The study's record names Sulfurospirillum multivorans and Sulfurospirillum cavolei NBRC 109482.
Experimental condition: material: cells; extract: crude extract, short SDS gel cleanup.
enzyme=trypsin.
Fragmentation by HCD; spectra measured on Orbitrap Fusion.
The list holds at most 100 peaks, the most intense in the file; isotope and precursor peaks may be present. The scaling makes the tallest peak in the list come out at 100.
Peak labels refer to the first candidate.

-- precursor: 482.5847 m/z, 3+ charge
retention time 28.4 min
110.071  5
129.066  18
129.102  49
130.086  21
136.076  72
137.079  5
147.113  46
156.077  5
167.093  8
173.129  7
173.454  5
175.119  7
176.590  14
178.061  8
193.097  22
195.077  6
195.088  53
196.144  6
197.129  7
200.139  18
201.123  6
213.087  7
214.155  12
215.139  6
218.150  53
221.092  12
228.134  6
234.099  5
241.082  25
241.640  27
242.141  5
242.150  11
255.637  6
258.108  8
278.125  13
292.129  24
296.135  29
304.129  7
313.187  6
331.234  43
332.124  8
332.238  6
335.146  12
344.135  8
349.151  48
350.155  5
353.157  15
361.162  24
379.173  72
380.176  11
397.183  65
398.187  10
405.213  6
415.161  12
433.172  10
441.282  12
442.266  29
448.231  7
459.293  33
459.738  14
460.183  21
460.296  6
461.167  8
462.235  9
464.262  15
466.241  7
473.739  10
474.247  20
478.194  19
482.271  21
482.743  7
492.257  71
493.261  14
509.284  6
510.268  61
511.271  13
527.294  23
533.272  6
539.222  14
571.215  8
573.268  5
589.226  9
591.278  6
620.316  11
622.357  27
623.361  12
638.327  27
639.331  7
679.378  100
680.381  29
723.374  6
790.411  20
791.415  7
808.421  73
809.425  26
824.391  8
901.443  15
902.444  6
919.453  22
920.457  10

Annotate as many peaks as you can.
147.113 = y1 +K; 218.150 = y2 +A; 331.234 = y3 +I; 459.293 = y4 +Q; 622.357 = y5 +Y; 679.378 = y6 +G; 808.421 = y7 +E; 195.088 = b2 +GH; 296.135 = b3 +T; 397.183 = b4 +T; 510.268 = b5 +L; 255.637 = b5(2+); 638.327 = b6 +Q; 824.391 = b8 +EG; 129.102 = y1-18; 130.086 = y1-17; 200.139 = y2-18; 201.123 = y2-17; 441.282 = y4-18; 442.266 = y4-17; 790.411 = y7-18; 919.453 = y8-17; 459.738 = y8-18(2+); 278.125 = b3-18; 379.173 = b4-18; 492.257 = b5-18; 620.316 = b6-18; 167.093 = a2; 482.271 = a5; 723.374 = precursor(2+); 193.097 = internal-GY-28; 197.129 = internal-TL-18; 214.155 = internal-LQ-28; 215.139 = internal-TL; 221.092 = internal-GY; 242.150 = internal-LQ; 258.108 = internal-QE; 292.129 = internal-YQ; 313.187 = internal-QIA; 349.151 = internal-GYQ; 405.213 = internal-YQI; 462.235 = internal-GYQI; 478.194 = internal-QEGY; 110.071 = H immonium; 136.076 = Y immonium; 137.079 = Y immonium isotope; 332.238 = y3 isotope; 350.155 = internal-GYQ isotope; 380.176 = b4-18 isotope; 398.187 = b4 isotope; 460.296 = y4 isotope; 493.261 = b5-18 isotope; 511.271 = b5 isotope; 623.361 = y5 isotope; 639.331 = b6 isotope; 680.381 = y6 isotope; 791.415 = y7-18 isotope; 809.425 = y7 isotope; 920.457 = y8-17 isotope

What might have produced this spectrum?
GHTTLQEGYQIAK, probability 0.99